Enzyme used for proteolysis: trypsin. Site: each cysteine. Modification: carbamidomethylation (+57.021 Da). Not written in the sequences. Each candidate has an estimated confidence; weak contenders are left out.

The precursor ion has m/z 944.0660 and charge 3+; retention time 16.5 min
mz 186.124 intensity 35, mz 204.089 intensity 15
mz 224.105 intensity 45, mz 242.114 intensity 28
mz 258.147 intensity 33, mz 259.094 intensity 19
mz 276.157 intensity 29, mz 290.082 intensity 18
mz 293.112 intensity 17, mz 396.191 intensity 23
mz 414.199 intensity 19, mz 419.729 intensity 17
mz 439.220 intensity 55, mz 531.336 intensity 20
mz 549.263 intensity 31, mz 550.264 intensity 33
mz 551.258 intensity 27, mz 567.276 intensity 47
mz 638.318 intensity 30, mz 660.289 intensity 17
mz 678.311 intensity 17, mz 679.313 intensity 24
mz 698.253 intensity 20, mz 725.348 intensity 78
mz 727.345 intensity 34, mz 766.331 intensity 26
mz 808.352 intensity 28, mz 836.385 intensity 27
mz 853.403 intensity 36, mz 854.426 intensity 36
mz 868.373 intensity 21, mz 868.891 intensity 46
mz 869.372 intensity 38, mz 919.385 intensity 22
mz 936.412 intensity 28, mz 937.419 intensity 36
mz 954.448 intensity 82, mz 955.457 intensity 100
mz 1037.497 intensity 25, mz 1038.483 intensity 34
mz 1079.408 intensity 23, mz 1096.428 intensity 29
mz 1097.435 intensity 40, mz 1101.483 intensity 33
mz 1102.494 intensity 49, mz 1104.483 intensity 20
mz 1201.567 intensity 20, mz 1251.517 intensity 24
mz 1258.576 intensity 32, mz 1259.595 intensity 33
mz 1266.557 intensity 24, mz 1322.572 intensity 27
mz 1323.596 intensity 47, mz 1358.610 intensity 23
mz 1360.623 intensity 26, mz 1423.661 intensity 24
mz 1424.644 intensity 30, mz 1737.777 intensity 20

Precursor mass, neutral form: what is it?
2829.176 Da, calculated as (m/z − 1.00728) × 3.

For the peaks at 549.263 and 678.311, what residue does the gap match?
Difference 129.048, in line with glutamate (E) (residue mass 129.043).

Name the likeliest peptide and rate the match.
1. GKDTFEEECPGSATGYM(ox)TQSAQYEK | high, 98%

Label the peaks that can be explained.
y2 (276.157), y3 (439.220), y4 (567.276), y5 (638.318), y6 (725.348), y7 (853.403), y8 (954.448), y9 (1101.483), y9++ (551.258), b2 (186.124), b5 (549.263), b6 (678.311), b8 (936.412), b9 (1096.428), y2-H2O (258.147), y7-NH3 (836.385), y8-NH3 (937.419), y9-CH4SO (1037.497), b6-H2O (660.289), b8-NH3 (919.385), b9-NH3 (1079.408), int PGS-H2O (224.105), int PGS (242.114), int PGSAT (414.199)

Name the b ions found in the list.
b2, b5, b6, b8 and b9.

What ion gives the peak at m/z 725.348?
For m/z 725.348, the assignment is y6: the last 6 residues (SAQYEK), charge 1+.

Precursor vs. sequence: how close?
Expected m/z 944.0655; deviation +0.6 ppm.